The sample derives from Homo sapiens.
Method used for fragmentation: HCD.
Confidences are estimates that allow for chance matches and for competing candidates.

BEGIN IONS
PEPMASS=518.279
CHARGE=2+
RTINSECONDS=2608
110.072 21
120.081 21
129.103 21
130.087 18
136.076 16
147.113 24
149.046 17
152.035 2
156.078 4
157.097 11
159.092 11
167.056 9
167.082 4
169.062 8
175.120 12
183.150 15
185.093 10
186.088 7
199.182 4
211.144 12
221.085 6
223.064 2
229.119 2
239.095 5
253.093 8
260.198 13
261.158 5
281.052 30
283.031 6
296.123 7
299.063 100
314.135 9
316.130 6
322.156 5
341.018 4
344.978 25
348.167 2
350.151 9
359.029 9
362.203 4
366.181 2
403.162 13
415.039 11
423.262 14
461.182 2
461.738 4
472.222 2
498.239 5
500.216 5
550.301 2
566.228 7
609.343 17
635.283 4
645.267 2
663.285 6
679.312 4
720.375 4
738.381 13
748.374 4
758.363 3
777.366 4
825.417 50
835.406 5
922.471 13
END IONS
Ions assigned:
- 129.10: y1-H2O+
- 130.09: y1-NH3+
- 136.08: imm Y
- 147.11: y1+
- 159.09: imm W
- 183.15: a2+
- 211.14: b2+
- 260.20: y2+
- 296.12: PSE-H2O internal
- 314.14: PSE internal
- 403.16: SEW internal
- 423.26: y3+
- 461.74: y7++
- 500.22: PSEW internal
- 566.23: SEWY internal
- 609.34: y4+
- 720.38: y5-H2O+
- 738.38: y5+
- 825.42: y6+
- 922.47: y7+
Putative peptide: LPSEWYLK - 99%
Mods: none | Theoretical neutral mass: 1034.5437 Da | Explained intensity: 41% | Bonds covered: 7 of 7 | Protein: Poly(A)-specific ribonuclease PNLDC1 (PNLDC1, Q8NA58) | Neutral mass: 1034.543 Da